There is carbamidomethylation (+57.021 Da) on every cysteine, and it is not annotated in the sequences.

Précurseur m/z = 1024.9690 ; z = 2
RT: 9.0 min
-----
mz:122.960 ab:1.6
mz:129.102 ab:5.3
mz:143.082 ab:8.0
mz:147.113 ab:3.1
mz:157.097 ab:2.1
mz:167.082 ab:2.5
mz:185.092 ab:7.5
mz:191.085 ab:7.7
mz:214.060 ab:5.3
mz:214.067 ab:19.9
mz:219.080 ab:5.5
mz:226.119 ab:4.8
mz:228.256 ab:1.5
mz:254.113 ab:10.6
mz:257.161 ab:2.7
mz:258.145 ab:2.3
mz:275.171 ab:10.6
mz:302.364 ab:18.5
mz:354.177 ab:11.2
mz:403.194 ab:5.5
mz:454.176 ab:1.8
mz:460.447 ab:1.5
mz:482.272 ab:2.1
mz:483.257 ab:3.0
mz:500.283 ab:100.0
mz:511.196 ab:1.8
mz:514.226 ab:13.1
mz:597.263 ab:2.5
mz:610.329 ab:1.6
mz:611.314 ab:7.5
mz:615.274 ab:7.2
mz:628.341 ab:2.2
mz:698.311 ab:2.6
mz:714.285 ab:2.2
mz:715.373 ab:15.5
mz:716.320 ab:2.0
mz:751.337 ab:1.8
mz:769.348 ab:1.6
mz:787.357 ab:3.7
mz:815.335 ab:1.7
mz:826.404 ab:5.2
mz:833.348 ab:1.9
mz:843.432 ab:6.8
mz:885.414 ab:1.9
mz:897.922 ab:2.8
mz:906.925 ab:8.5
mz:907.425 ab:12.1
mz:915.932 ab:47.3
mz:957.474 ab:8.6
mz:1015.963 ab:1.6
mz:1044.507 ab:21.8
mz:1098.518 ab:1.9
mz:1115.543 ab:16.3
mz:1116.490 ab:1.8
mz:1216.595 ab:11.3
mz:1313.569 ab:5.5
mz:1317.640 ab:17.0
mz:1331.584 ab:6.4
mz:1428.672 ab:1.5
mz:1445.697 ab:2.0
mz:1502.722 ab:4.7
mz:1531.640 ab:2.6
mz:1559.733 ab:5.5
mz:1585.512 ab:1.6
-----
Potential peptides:
1. SMPSSGGQTTASNQSQPQQK [0.99]
Calculated mass: 2047.9229 Da
Mass error: +0.3 ppm
Intensity explained: 77%
Bond coverage: 15 of 19
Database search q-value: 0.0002
Observed mass: 2047.923 Da
Specificity: one end was not made by the enzyme
Stretches of unproven order: S1-M2, P3-S5, P17-Q18
Peak assignments: 129.102 (y1-H2O); 147.113 (y1); 157.097 (internal PS-CO); 167.082 (internal PS-H2O); 185.092 (internal PS); 191.085 (a2); 219.080 (b2); 226.119 (internal QP); 257.161 (y2-H2O); 258.145 (y2-NH3); 275.171 (y2); 354.177 (internal QPQ); 482.272 (y4-H2O); 483.257 (y4-NH3); 500.283 (y4); 514.226 (internal PSSGGQ); 611.314 (y5-NH3); 628.341 (y5); 714.285 (b8-H2O); 715.373 (y6); 815.335 (b9-H2O); 826.404 (y7-NH3); 833.348 (b9); 843.432 (y7); 906.925 (y18-H2O++); 907.425 (y18-NH3++); 915.932 (y18++); 957.474 (y8); 1015.963 (precursor-H2O++); 1044.507 (y9); 1098.518 (y10-NH3); 1115.543 (y10); 1216.595 (y11); 1317.640 (y12); 1428.672 (y13-NH3); 1445.697 (y13); 1502.722 (y14); 1531.640 (b16-H2O); 1559.733 (y15)

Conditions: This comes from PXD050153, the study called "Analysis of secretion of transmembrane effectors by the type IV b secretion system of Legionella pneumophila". The material is from Legionella pneumophila. Cleaved with trypsin. The peptide ions were fragmented by HCD; the mass spectrometer was Q Exactive.